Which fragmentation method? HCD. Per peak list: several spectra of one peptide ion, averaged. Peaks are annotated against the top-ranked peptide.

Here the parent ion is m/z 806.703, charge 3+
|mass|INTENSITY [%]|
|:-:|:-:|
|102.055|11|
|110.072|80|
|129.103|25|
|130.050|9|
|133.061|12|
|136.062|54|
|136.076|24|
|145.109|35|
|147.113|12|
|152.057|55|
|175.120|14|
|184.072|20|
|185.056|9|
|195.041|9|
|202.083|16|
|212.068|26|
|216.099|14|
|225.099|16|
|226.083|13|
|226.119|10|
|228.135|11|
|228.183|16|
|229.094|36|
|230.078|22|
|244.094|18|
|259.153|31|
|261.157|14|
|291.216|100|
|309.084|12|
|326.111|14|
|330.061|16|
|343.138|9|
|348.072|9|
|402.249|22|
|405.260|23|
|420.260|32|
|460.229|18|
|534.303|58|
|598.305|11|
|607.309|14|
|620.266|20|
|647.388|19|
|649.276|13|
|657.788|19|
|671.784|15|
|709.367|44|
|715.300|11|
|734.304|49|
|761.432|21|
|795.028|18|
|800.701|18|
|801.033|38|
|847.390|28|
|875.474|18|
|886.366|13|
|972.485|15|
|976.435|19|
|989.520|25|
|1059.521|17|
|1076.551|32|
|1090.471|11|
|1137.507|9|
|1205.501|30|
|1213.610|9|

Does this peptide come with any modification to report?
Yes, record an iTRAQ 4-plex tag on the N-terminus, carbamidomethylation on C4 and an iTRAQ 4-plex tag on K18.

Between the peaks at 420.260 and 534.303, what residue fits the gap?
Delta = 114.043; match: asparagine (N) (residue mass 114.043).

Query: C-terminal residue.
Lysine, K.

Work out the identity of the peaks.
291.216 y1+ +K[+144.1021], 420.260 y2+ +E, 534.303 y3+ +N, 647.388 y4+ +I, 761.432 y5+ +N, 875.474 y6+ +N, 989.520 y7+ +N, 1076.551 y8+ +S, 1213.610 y9+ +H, 607.309 y9++, 259.153 b1+ +[+144.1021]-N, 460.229 b3+ +SN, 620.266 b4+ +C[+57.0215], 734.304 b5+ +N, 847.390 b6+ +I, 976.435 b7+ +E, 1090.471 b8+ +N, 1205.501 b9+ +D, 671.784 b10++ +H, 715.300 b11++ +S, 886.366 b14++ +NNN, 402.249 y2-H2O+, 972.485 y7-NH3+, 1059.521 y8-NH3+, 598.305 y9-H2O++, 800.701 p-H2O+++, 801.033 p-NH3+++, 184.072 int. SN-H2O, 202.083 int. SN, 216.099 int. EN-CO, 225.099 int. HS, 226.083 int. EN-H2O, 228.135 int. NI, 229.094 int. NN, 230.078 int. ND, 244.094 int. EN, 343.138 int. NNN, 102.055 imm E, 110.072 imm H, 145.109 tag ion

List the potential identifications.
[+144.1021]-NSNC[+57.0215]NIENDHSNNNINEK[+144.1021] 0.99

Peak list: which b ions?
b1, b3, b4, b5, b6, b7, b8, b9, b10, b11 and b14.

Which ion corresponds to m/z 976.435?
mz=976.435; ion=b7+; description=the first 7 residues (NSNCNIE), charge 1+

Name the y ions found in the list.
y1, y2, y3, y4, y5, y6, y7, y8 and y9.